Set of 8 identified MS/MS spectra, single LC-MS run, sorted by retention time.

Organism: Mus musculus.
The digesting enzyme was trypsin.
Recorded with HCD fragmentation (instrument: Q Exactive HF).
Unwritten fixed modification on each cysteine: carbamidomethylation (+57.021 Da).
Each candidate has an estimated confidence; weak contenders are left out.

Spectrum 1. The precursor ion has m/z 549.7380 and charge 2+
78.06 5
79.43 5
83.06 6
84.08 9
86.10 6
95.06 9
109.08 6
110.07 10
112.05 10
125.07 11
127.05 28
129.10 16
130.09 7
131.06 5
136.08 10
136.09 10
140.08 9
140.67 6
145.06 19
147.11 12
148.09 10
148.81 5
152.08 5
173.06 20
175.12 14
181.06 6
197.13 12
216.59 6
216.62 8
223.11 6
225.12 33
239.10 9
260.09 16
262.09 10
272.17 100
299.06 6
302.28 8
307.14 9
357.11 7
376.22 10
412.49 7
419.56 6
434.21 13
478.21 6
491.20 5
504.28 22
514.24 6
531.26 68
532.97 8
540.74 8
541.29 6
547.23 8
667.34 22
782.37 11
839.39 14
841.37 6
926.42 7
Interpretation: GDSGDYGATQK
Posterior probability: 99%
Alternative assignments: none found
Ions assigned: 84.08 -> immonium K-17, 129.10 -> y1-18, 130.09 -> y1-17, 136.08 -> immonium Y, 145.06 -> a2, 147.11 -> y1, 173.06 -> b2, 260.09 -> b3, 376.22 -> y3, 504.28 -> y5, 667.34 -> y6, 782.37 -> y7, 839.39 -> y8, 926.42 -> y9

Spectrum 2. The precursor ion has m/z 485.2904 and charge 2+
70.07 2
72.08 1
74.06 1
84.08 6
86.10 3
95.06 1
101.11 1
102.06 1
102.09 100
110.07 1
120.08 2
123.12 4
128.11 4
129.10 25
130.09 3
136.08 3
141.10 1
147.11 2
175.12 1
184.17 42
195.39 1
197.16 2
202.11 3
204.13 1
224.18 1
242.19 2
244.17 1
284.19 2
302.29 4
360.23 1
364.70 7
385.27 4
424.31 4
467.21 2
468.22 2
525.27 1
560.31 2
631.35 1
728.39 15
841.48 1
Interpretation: KLPAAEGVGK
Posterior probability: 99%
Alternative assignments: none found
Protein's organism: Mus musculus
Ions assigned: 70.07 -> immonium P, 72.08 -> immonium V, 84.08 -> immonium K-17, 86.10 -> immonium L/I, 101.11 -> a1, 102.06 -> immonium E, 129.10 -> y1-18, 130.09 -> y1-17, 147.11 -> y1, 204.13 -> y2, 224.18 -> b2-18, 242.19 -> b2, 360.23 -> y4, 364.70 -> y8^2+, 560.31 -> y6, 631.35 -> y7, 728.39 -> y8, 841.48 -> y9

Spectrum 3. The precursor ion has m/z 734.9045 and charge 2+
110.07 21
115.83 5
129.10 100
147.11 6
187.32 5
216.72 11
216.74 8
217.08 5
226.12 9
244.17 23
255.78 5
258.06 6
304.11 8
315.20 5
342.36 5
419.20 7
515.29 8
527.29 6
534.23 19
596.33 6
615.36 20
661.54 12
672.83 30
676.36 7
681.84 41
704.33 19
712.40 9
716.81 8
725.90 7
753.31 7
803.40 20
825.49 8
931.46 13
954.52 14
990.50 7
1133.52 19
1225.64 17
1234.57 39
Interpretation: KDTAVELGKGPEPK
Posterior probability: 90%
Alternative assignments: none found
Protein's organism: Mus musculus
Ions assigned: 129.10 -> y1-18, 147.11 -> y1, 226.12 -> b2-18, 244.17 -> y2, 515.29 -> b5, 527.29 -> y5, 712.40 -> y7, 725.90 -> p-18^2+, 825.49 -> y8, 954.52 -> y9, 1225.64 -> b12

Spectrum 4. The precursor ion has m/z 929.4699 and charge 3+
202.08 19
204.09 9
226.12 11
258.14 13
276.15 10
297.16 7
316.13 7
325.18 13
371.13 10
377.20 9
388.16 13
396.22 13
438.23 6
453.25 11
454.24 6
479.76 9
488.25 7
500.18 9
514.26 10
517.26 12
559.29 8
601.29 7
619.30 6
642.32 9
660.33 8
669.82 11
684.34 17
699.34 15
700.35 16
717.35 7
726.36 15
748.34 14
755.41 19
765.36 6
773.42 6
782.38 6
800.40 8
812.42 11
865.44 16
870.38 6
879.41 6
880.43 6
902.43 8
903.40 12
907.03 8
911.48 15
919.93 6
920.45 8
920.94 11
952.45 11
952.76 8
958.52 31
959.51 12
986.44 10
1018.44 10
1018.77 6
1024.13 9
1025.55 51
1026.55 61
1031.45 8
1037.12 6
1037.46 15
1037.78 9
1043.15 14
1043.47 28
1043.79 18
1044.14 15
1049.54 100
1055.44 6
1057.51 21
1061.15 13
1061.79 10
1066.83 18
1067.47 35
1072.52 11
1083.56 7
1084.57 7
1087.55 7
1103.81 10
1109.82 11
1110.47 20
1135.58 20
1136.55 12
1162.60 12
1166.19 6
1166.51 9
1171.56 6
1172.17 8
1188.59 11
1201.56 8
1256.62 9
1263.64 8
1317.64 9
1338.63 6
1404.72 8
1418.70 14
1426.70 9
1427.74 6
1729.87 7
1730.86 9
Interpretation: KETSAPSVQEPTLTETEPQTKLDEK
Posterior probability: 90%
Alternative assignments: none found
Protein's organism: Mus musculus
Ions assigned: 258.14 -> b2, 276.15 -> y2, 479.76 -> y8^2+, 517.26 -> b5, 619.30 -> b12-18^2+, 800.40 -> b8, 865.44 -> y15^2+, 958.52 -> y8, 1057.51 -> b10, 1087.55 -> y9, 1135.58 -> y20^2+, 1136.55 -> b11-18, 1188.59 -> y10, 1256.62 -> y23-17^2+, 1317.64 -> y11, 1418.70 -> y12, 1729.87 -> y15, 1730.86 -> y15 isotope

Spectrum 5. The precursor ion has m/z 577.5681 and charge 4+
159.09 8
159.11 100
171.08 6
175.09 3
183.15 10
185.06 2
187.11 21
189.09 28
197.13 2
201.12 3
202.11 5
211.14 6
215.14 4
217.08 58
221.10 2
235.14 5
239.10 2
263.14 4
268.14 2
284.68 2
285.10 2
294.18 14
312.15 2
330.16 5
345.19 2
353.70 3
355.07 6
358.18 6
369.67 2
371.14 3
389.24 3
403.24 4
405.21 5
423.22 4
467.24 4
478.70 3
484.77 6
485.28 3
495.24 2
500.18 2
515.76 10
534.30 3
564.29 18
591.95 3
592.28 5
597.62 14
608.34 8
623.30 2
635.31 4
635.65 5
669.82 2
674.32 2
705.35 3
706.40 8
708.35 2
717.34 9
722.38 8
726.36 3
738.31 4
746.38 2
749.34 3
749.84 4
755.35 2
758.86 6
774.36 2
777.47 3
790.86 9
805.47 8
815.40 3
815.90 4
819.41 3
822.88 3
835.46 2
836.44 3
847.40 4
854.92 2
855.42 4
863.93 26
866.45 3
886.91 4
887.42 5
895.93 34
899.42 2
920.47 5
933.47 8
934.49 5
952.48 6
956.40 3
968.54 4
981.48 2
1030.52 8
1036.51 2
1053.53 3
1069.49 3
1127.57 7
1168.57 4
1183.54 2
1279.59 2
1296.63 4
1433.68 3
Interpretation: GPVRAPQVYVLPPPAEEMTKK
Posterior probability: 90%
Alternative assignments: none found
Ions assigned: 345.19 -> b7-17^2+, 353.70 -> b7^2+, 403.24 -> b8^2+, 467.24 -> y8^2+, 484.77 -> b9^2+, 515.76 -> y9^2+, 534.30 -> b10^2+, 564.29 -> y10^2+, 706.40 -> b7, 777.47 -> a8, 805.47 -> b8, 933.47 -> y8, 968.54 -> b9, 1030.52 -> y9, 1127.57 -> y10

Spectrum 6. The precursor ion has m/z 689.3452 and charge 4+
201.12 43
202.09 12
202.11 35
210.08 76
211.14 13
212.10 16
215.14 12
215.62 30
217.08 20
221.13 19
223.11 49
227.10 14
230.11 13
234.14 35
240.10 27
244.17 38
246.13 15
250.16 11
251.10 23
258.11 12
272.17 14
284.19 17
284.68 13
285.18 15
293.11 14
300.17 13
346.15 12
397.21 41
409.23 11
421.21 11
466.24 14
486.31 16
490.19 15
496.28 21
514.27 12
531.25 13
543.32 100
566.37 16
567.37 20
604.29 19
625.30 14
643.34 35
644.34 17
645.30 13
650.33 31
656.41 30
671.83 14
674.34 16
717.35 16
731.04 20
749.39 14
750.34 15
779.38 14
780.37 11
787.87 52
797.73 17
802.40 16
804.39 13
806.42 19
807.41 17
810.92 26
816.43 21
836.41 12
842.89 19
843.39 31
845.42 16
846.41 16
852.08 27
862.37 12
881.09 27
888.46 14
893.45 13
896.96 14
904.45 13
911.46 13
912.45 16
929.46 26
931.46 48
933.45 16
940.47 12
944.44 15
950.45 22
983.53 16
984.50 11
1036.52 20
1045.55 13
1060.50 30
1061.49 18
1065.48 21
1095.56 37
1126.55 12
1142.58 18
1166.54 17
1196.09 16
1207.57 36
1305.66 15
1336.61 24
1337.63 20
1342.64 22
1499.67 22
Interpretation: ISYSNPVRQPLYEFEDCLGGGKPK
Posterior probability: 99%
Alternative assignments: none found
Protein's organism: Mus musculus
Ions assigned: 201.12 -> b2, 244.17 -> y2, 300.17 -> GGGK internal, 466.24 -> y9^2+, 486.31 -> y5, 514.27 -> b9-18^2+, 543.32 -> y6, 604.29 -> y11^2+, 645.30 -> b6-17, 656.41 -> y7, 750.34 -> y13^2+, 797.73 -> y21^3+, 816.43 -> y8, 846.41 -> y15-18^2+, 852.08 -> y22^3+, 881.09 -> y23^3+, 912.45 -> b15^2+, 931.46 -> y9, 1045.55 -> b9, 1060.50 -> y10, 1095.56 -> y19^2+, 1142.58 -> b10, 1196.09 -> y21^2+, 1207.57 -> y11, 1336.61 -> y12, 1499.67 -> y13

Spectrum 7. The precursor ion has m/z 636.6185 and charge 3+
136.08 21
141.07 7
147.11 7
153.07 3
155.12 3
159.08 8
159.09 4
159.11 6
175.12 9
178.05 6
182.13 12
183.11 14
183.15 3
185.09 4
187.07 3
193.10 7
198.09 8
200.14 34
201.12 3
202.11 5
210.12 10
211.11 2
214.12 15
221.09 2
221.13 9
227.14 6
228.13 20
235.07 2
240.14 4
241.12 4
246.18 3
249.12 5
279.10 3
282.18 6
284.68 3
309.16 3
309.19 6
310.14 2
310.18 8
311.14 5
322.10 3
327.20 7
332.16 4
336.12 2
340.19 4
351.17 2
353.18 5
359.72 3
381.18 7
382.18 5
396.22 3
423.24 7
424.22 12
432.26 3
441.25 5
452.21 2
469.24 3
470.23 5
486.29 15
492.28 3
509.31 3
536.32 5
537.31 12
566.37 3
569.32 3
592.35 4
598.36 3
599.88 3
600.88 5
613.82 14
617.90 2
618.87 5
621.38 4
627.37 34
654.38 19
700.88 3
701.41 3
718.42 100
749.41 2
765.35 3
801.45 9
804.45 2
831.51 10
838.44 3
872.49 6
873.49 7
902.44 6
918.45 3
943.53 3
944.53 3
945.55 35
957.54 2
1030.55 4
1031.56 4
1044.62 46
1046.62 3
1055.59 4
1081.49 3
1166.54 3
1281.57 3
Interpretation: ASGYTFTDYWM[Oxidation]HWVK
Posterior probability: 90%
Alternative assignments: none found
Protein's organism: Mus musculus
Ions assigned: 136.08 -> immonium Y, 141.07 -> b2-18, 147.11 -> y1, 159.08 -> b2, 159.09 -> immonium W, 198.09 -> b3-18, 246.18 -> y2, 432.26 -> y3, 569.32 -> y4, 765.35 -> y11^2+, 838.44 -> y6-64, 902.44 -> y6, 1281.57 -> y9

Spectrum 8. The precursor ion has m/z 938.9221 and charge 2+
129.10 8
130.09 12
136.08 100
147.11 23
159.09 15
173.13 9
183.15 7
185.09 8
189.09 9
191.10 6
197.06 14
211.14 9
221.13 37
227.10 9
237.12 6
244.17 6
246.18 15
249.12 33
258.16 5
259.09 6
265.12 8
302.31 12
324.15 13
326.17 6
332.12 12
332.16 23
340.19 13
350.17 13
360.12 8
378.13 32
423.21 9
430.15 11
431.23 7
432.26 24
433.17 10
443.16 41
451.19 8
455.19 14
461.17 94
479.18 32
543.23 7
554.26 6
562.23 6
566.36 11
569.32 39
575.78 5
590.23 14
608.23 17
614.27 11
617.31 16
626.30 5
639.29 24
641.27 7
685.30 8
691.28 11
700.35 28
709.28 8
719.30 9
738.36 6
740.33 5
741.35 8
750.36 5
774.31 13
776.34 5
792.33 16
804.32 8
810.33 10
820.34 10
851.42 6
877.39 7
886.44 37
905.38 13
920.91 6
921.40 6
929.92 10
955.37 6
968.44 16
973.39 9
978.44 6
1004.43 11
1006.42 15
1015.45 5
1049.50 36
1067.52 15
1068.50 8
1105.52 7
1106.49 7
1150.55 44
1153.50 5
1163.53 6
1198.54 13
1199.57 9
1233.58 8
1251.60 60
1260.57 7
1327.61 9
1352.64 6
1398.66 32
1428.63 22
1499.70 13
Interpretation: ASGYSFTNYWMHWVK
Posterior probability: 90%
Alternative assignments: none found
Protein's organism: Mus musculus
Ions assigned: 129.10 -> y1-18, 130.09 -> y1-17, 136.08 -> immonium Y, 147.11 -> y1, 159.09 -> immonium W, 246.18 -> y2, 423.21 -> HWV internal, 432.26 -> y3, 455.19 -> WMH internal, 569.32 -> y4, 641.27 -> WMHW internal, 700.35 -> y5, 741.35 -> y11-17^2+, 810.33 -> b8-18, 886.44 -> y6, 929.92 -> p-18^2+, 973.39 -> b9-18, 1049.50 -> y7, 1163.53 -> y8